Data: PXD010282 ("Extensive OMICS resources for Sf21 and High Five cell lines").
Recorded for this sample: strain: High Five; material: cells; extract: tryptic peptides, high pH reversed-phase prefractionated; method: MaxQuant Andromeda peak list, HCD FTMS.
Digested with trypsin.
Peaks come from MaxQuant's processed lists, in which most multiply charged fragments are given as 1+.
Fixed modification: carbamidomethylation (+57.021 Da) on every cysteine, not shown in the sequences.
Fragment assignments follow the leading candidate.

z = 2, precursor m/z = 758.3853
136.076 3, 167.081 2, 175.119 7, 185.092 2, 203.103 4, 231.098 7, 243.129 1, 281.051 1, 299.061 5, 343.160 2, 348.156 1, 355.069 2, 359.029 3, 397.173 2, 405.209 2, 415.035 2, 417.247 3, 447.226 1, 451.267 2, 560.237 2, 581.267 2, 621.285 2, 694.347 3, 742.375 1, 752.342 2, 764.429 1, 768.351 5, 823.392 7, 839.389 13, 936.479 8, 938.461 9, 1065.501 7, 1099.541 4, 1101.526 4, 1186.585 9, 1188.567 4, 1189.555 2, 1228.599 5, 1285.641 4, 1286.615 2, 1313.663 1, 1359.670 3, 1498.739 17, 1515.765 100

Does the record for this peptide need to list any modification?
Nope.

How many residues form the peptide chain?
Length: 12 residues.

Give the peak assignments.
175.119 (y1+ +R); 451.267 (y3+ +YL); 764.429 (y6+ +AIE); 1228.599 (y10+); 1359.670 (y11+ +M); 752.342 (b6+); 823.392 (b7+ +A); 936.479 (b8+ +I); 1065.501 (b9+ +E); 1515.765 (prec+); 136.076 (Imm-Y)

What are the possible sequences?
RMAYTEAIEYLR
Reliability: confident, 99%
Could also be: nothing close